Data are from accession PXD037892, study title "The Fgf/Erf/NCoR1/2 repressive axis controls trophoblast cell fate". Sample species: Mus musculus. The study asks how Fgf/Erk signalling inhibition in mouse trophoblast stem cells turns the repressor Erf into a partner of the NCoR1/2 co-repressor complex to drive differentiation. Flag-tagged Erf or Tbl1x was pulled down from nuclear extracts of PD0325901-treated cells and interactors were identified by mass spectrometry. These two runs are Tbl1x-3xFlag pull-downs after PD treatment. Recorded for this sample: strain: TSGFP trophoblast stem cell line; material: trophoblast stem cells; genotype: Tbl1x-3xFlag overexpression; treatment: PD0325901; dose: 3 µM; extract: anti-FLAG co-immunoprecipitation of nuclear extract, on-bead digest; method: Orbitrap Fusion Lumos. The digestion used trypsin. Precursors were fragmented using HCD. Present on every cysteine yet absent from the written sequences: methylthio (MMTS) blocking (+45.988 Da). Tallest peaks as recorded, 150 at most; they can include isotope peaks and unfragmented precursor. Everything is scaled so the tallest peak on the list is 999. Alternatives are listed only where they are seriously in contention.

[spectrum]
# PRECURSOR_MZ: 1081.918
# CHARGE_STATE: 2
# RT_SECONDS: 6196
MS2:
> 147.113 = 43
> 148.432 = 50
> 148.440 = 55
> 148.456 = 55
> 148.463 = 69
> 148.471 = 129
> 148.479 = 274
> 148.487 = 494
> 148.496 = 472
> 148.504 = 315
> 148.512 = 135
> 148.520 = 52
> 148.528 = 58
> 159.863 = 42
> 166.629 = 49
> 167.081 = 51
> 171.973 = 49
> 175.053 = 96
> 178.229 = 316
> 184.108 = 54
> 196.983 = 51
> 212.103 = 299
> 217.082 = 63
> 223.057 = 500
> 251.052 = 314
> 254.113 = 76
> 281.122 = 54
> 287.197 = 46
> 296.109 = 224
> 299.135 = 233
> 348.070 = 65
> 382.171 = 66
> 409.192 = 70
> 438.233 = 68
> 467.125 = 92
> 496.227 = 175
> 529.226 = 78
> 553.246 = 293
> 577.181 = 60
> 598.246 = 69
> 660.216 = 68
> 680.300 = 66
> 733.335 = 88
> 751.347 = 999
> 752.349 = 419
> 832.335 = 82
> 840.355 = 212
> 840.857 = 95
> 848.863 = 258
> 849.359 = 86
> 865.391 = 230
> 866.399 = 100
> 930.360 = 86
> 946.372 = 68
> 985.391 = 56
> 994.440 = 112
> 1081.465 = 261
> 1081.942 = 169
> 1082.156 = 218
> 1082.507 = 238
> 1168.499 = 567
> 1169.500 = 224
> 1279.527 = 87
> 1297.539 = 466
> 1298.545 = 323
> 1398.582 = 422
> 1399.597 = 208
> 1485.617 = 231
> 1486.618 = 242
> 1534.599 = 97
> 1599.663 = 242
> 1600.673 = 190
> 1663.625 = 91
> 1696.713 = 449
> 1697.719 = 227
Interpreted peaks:
ion	m/z
y1	147.113
int. PN-CO	184.108
int. PN	212.103
int. TD	217.082
a2	223.057
b2	251.052
int. PNS-H2O	281.122
y2	296.109
int. PNS	299.135
y3	409.192
b4	467.125
y4	496.227
int. PNSTE	529.226
y5	553.246
b6-H2O	660.216
y7-H2O	733.335
y7	751.347
y7+i	752.349
y16-NH3^2	840.355
y16-NH3^2+i	840.857
y16^2	848.863
y16^2+i	849.359
y8	865.391
y8+i	866.399
y9	994.440
y11	1168.499
y11+i	1169.500
y12-H2O	1279.527
y12	1297.539
y12+i	1298.545
y13	1398.582
y13+i	1399.597
y14	1485.617
y14+i	1486.618
y15	1599.663
y15+i	1600.673
y16	1696.713
y16+i	1697.719
Best hit: TCTDPNSTESSENPTGSLCK
ID confidence: firm, 99%
Monoisotopic mass: 2161.8272 Da
Matched intensity: 66%
Protein: Formin-binding protein 4 (Fnbp4, Q6ZQ03)
Position in protein: 662-681
Protein's organism: Mus musculus